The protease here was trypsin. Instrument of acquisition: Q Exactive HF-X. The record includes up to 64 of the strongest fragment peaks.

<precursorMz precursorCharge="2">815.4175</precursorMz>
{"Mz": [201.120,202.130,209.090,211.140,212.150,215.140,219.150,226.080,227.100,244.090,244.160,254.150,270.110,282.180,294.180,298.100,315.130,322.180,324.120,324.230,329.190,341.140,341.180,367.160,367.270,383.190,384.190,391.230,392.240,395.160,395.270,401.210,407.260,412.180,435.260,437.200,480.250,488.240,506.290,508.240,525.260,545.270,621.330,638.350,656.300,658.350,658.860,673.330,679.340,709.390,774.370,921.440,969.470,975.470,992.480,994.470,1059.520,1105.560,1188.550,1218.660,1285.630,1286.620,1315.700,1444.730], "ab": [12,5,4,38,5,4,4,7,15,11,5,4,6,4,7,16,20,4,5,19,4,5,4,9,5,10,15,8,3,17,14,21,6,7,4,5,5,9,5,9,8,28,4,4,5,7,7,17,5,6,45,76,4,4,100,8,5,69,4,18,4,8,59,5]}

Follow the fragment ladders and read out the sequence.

Precursor neutral mass is 1628.820 Da (m/z 815.4175, charge state 2+).

For the y series, read from the C-terminus and start from water plus a proton (19.018):
y? 401.210: +382.192 = a gap of unknown composition
y? 488.240: +87.030 = S
y? 545.270: +57.030 = G
y? 673.330: +128.060 = Q
y? 774.370: +101.040 = T
y? 921.440: +147.070 = F
y? 992.480: +71.040 = A
y? 1105.560: +113.080 = L/I
y? 1218.660: +113.100 = L/I
y? 1315.700: +97.040 = P
y? 1444.730: +129.030 = E
Delta (MH+ - last y): 185.10 = possibly A + N, or G + K, or G + Q (order not shown)

b ladder from the N-terminus, baseline proton = 1.007:
b? 315.130: +314.123 = possibly Q + W (order not shown)
b? 412.180: +97.050 = P
b? 525.260: +113.080 = L/I
b? 638.350: +113.090 = L/I
b? 709.390: +71.040 = A

Sequence with mass gaps: [gap 185.10]EPLLAFTQGS[gap 382.192]. L is written for L/I.

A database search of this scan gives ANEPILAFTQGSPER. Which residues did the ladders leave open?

The gap of 185.10 is AN, calculated 185.080.
The gap of 382.192 is PER, calculated 382.196.
The peptide's calculated mass is 1628.816 Da.

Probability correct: 99%
Peak assignments:
mz,ion
209.090,internal EP-H2O
226.080,internal NE-H2O
227.100,internal EP
244.090,internal NE
298.100,b3-NH3
315.130,b3
324.230,internal PIL
384.190,y3-NH3
395.160,b4-NH3
401.210,y3
412.180,b4
488.240,y4
508.240,b5-NH3
525.260,b5
545.270,y5
621.330,b6-NH3
638.350,b6
656.300,y6-NH3
658.350,y12²⁺
673.330,y6
709.390,b7
774.370,y7
921.440,y8
975.470,y9-NH3
992.480,y9
1105.560,y10
1218.660,y11
1315.700,y12
1444.730,y13